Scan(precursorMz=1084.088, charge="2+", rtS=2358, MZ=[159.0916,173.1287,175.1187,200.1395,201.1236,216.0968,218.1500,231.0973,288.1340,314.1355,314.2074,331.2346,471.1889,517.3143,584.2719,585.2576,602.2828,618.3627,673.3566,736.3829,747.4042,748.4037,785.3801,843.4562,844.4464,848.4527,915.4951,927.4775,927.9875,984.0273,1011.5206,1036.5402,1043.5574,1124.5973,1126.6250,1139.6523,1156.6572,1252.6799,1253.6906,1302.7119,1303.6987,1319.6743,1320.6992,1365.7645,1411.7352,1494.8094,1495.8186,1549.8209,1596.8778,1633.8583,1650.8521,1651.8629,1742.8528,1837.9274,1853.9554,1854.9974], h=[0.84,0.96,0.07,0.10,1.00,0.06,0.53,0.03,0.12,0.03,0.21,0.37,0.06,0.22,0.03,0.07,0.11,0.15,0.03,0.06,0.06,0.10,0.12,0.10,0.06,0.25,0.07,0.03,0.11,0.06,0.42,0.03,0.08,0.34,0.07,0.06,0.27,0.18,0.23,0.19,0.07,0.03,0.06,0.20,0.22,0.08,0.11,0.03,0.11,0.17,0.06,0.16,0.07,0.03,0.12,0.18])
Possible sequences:
#1 SLLSGNTELKIYTETWLAK 99%
Molecular formula: C99H159N23O31
Theoretical neutral mass: 2166.1572 Da
Explained intensity: 81%
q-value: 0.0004
Fragment ions:
- 218.1500: y2 +AK
- 331.2346: y3 +L
- 517.3143: y4 +W
- 618.3627: y5 +T
- 747.4042: y6 +E
- 848.4527: y7 +T
- 1011.5206: y8 +Y
- 1124.5973: y9 +I
- 1252.6799: y10 +K
- 1365.7645: y11 +L
- 1494.8094: y12 +E
- 1853.9554: y16
- 927.4775: y16++
- 984.0273: y17++ +L
- 201.1236: b2 +SL
- 314.2074: b3 +L
- 673.3566: b7
- 915.4951: b9 +EL
- 1043.5574: b10 +K
- 1156.6572: b11 +I
- 1549.8209: b14 +YTE
- 1650.8521: b15 +T
- 200.1395: y2-H2O
- 785.3801: b8-NH3
- 1139.6523: b11-NH3
- 1302.7119: b12-NH3
- 1633.8583: b15-NH3
- 173.1287: a2
- 216.0968: internal NT
- 231.0973: internal TE
- 288.1340: internal TW
- 159.0916: W immonium
- 1253.6906: y10 isotope
- 1495.8186: y12 isotope

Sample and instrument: Enzymatic digestion was performed using trypsin. The instrument used was Q Exactive.